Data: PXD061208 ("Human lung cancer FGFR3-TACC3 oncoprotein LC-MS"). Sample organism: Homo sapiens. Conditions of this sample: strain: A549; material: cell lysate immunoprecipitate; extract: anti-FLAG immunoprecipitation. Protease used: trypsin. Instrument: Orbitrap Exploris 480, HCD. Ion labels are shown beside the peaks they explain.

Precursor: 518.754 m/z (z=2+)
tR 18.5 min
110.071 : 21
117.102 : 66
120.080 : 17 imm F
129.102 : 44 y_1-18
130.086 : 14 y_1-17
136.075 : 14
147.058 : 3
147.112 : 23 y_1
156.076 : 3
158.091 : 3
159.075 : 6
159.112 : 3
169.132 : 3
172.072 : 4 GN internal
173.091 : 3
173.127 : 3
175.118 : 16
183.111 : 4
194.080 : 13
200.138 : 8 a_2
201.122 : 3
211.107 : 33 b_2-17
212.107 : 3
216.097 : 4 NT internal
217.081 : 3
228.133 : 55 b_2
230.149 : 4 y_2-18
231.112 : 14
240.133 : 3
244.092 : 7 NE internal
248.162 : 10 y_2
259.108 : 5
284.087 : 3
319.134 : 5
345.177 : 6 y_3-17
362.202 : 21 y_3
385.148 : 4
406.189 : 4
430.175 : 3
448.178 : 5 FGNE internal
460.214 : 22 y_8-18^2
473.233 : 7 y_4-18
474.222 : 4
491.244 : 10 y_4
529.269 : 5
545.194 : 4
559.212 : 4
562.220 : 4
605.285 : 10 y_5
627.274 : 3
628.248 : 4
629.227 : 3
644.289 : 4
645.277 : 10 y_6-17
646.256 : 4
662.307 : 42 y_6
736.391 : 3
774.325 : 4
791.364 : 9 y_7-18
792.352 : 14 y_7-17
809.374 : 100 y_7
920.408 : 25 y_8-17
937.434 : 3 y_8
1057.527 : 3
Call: VQFGNENTK
Conf.: secure, 99%
Mods: none
Calculated monoisotopic mass: 1035.4985 Da
Matched intensity: 66%
Bond coverage: 8 of 8
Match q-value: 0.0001
Species: Homo sapiens
Order taken from the database: none